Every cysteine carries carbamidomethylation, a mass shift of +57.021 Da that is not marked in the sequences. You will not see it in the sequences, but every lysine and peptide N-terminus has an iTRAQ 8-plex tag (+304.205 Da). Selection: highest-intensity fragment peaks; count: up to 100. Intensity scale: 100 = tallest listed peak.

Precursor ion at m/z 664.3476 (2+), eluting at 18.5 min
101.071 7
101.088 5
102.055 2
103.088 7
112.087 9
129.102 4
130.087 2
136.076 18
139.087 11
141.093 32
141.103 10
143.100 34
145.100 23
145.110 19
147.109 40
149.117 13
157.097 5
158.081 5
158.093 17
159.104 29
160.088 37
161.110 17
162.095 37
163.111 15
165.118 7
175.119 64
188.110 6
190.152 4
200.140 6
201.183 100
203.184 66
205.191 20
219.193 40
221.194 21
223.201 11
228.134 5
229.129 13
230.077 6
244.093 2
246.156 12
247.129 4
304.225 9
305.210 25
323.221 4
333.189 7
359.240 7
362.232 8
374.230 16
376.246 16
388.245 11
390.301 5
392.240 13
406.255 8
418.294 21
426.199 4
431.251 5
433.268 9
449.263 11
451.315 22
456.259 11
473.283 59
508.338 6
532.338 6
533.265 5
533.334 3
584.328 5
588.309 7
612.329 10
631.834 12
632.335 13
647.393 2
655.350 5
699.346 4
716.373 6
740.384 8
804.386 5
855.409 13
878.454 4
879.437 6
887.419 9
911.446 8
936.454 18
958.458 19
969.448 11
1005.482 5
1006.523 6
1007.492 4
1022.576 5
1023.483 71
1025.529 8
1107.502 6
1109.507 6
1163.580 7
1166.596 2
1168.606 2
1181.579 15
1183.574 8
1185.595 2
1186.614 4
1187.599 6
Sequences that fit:
#1 SGYQDNIAR (99%)
Calculated mass: 1326.6835 Da
Mass error: -2.1 ppm
Share of listed intensity explained: 26%
Bond coverage: 8 of 8
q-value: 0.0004
Source protein: Desmin (DES, P17661)
Observed mass: 1326.681 Da
Annotated peaks: y1+ 175.119, y2+ 246.156, y3+ 359.240, y4+ 473.283, y5+ 588.309, y6+ 716.373, y7+ 879.437, y8+ 936.454, b1+ 392.240, b2+ 449.263, b3+ 612.329, b4+ 740.384, b5+ 855.409, b6+ 969.448, y1-NH3+ 158.093, y2-NH3+ 229.129, y4-NH3+ 456.259, y6-NH3+ 699.346, b2-H2O+ 431.251, a3+ 584.328, prec-H2O++ 655.350, imm(Q) 101.071, imm(R-NH3) 112.087, imm(Y) 136.076, cleaved tag 305.210

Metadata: The sample was obtained from Homo sapiens. Conditions of this sample: material: uterosacral ligament connective tissue. Cleavage enzyme: trypsin. Spectra from Q Exactive.